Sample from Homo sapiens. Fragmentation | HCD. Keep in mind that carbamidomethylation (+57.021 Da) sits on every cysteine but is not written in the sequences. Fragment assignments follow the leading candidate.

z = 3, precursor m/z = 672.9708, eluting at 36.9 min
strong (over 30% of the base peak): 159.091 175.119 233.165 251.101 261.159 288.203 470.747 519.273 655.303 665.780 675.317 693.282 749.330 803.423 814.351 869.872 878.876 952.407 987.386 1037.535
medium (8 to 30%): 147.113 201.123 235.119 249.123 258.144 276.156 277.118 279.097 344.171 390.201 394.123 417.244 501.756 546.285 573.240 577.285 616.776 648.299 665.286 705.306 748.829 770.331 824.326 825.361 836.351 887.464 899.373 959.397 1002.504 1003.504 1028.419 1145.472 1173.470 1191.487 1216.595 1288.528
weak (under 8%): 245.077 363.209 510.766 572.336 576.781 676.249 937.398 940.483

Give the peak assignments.
175.12 (y1); 288.20 (y2); 417.24 (y3); 546.29 (y4); 803.42 (y6); 940.48 (y7); 470.75 (y7^2+); 1037.54 (y8); 519.27 (y8^2+); 576.78 (y9^2+); 748.83 (y12^2+); 814.35 (y13^2+); 878.88 (y14^2+); 952.41 (y15^2+); 261.16 (b2); 390.20 (b3); 869.87 (y14-18^2+); 233.17 (a2); 235.12 (internal-PH); 249.12 (internal-FE-28); 258.14 (internal-KE); 277.12 (internal-FE); 577.29 (y9^2+ 13C); 749.33 (y12^2+ 13C)

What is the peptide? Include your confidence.
IFEMNDDDPHKEEEIR, high

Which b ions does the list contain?
b2 and b3.